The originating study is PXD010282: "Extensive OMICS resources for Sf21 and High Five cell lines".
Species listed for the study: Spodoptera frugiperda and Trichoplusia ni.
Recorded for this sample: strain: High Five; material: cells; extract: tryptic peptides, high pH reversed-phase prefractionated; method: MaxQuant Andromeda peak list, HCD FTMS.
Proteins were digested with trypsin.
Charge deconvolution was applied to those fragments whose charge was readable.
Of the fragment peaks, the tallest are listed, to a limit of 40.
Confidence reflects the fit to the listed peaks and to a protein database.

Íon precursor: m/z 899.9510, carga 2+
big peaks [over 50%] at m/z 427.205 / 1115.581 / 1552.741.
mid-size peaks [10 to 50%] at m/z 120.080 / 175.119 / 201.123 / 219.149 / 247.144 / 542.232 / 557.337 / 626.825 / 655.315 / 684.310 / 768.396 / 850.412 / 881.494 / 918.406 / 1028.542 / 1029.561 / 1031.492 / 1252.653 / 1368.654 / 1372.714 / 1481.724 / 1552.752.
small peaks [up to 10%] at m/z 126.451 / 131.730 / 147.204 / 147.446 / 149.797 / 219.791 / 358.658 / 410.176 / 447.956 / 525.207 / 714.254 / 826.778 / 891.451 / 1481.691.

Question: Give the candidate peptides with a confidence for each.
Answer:
- VFAGGDHSFLIIDHDR (99%)

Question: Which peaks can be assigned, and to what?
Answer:
y1: 175.119
y3: 427.205
y4: 542.232
y5: 655.315
y6: 768.396
y7: 881.494
y8: 1028.542
y9: 1115.581
y10: 1252.653
y10++: 626.825
y13: 1481.724
y14: 1552.752
y15++: 850.412
b2: 247.144
b7: 684.310
b9: 918.406
b10: 1031.492
y3-NH3: 410.176
y4-NH3: 525.207
a2: 219.149
F immonium: 120.080